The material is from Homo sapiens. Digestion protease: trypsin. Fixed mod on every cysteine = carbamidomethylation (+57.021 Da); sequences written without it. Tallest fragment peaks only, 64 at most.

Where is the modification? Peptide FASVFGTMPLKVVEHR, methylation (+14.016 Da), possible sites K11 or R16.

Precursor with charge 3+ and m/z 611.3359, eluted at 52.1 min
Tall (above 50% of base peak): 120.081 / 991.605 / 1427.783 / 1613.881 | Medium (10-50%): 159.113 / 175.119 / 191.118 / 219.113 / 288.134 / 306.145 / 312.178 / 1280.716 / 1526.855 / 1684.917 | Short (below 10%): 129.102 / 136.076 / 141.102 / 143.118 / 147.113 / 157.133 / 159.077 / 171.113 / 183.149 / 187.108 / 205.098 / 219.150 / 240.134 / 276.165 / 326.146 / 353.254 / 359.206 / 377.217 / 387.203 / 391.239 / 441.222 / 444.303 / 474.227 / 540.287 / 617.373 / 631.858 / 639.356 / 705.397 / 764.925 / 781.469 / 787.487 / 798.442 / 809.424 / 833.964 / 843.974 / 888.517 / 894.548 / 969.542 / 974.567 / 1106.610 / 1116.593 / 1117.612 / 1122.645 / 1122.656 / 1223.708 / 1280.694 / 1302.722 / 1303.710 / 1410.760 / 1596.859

The modified site is K11, giving FASVFGTMPLK(me)VVEHR. Agreement with y1 at 175.119, y2 at 312.178 and y5 at 639.356 is found for K11 but not for R16.

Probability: 90%
Matched peaks:
120.081 imm(F)
159.077 internal AS
159.113 internal SV-CO
175.119 y1
187.108 internal SV
191.118 a2
205.098 internal FG
219.113 b2
288.134 b3-H2O
306.145 b3
312.178 y2
353.254 internal PLK(me)
387.203 b4-H2O
391.239 y6^2
441.222 y3
540.287 y4
631.858 y11-H2O^2
639.356 y5
781.469 y6
798.442 y14-H2O^2
833.964 y15-H2O^2
894.548 y7
991.605 y8
1122.645 y9
1280.716 y11
1410.760 y12-NH3
1427.783 y12
1526.855 y13
1596.859 y14-NH3
1613.881 y14
1684.917 y15